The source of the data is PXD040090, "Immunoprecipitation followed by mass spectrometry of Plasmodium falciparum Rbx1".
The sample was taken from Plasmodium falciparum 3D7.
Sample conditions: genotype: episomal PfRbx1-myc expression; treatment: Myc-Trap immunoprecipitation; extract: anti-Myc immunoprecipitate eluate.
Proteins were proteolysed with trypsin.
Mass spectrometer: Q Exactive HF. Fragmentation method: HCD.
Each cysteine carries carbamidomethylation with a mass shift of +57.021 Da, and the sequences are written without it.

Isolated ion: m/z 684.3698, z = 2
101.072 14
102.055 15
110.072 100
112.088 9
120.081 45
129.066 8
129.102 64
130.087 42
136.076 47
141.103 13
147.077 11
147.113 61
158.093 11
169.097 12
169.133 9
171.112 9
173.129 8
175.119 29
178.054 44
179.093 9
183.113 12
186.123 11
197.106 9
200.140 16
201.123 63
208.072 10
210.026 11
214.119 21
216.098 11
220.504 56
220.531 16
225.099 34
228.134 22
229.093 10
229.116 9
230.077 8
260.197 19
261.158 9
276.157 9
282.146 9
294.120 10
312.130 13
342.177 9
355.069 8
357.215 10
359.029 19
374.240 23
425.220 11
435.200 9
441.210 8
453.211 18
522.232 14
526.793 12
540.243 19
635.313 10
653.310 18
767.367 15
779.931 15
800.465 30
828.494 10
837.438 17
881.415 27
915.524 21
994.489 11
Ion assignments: 110.072 = imm H; 129.102 = y1-H2O; 130.087 = y1-NH3; 147.113 = y1; 201.123 = a2; 229.116 = b2; 260.197 = y2; 294.120 = int SHS-H2O; 312.130 = int SHS; 342.177 = int INN; 357.215 = y3-NH3; 374.240 = y3; 435.200 = b4-H2O; 441.210 = b8(2+); 453.211 = b4; 522.232 = b5-H2O; 526.793 = y9(2+); 540.243 = b5; 635.313 = b6-H2O; 767.367 = b7; 828.494 = y7; 881.415 = b8; 915.524 = y8; 994.489 = b9
Proposed sequence: DLSHSINNINLK
Conf.: confident
Modifications: none; Backbone bonds with an ion: 9 of 11; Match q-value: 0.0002; Protein match: Exosome complex exonuclease RRP44 (PF3D7_1359300, Q8IDB6); Position in protein: 858-869